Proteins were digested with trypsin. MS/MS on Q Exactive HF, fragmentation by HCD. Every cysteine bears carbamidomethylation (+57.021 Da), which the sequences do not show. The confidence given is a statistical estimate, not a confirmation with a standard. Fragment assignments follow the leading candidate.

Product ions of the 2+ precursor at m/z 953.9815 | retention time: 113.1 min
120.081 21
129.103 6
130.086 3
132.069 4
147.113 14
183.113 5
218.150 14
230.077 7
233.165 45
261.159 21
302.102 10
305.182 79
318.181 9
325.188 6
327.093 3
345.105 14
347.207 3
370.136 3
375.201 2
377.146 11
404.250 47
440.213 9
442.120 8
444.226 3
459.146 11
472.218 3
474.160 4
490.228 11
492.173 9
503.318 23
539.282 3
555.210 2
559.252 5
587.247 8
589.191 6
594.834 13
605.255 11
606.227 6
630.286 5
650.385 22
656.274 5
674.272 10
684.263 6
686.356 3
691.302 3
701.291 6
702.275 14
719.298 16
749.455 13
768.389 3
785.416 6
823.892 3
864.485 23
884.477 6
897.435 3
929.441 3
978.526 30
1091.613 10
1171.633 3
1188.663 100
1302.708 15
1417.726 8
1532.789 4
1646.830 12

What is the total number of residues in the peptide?
Length: 18 residues.

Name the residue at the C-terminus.
Residue: lysine (K).

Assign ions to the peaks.
147.113: y1 | 218.150: y2 | 305.182: y3 | 404.250: y4 | 503.318: y5 | 650.385: y6 | 749.455: y7 | 864.485: y8 | 978.526: y9 | 1091.613: y10 | 1188.663: y11 | 594.834: y11²⁺ | 1302.708: y12 | 1417.726: y13 | 823.892: y16²⁺ | 897.435: y17²⁺ | 261.159: b2 | 318.181: b3 | 375.201: b4 | 490.228: b5 | 605.255: b6 | 719.298: b7 | 929.441: b9 | 129.103: y1-H2O | 130.086: y1-NH3 | 1171.633: y11-NH3 | 472.218: b5-H2O | 587.247: b6-H2O | 701.291: b7-H2O | 702.275: b7-NH3 | 233.165: a2 | 347.207: a4 | 691.302: a7 | 230.077: internal-DN | 325.188: internal-NPL | 345.105: internal-DDN | 377.146: internal-FGGD | 440.213: internal-DNPL | 539.282: internal-PLNDV | 686.356: internal-PLNDVF | 120.081: imm F

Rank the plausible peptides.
{"LFGGDDNPLNDVFVVSAK": "99%"}

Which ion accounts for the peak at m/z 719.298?
m/z 719.298, ion b7, the first 7 residues (LFGGDDN), charge 1+.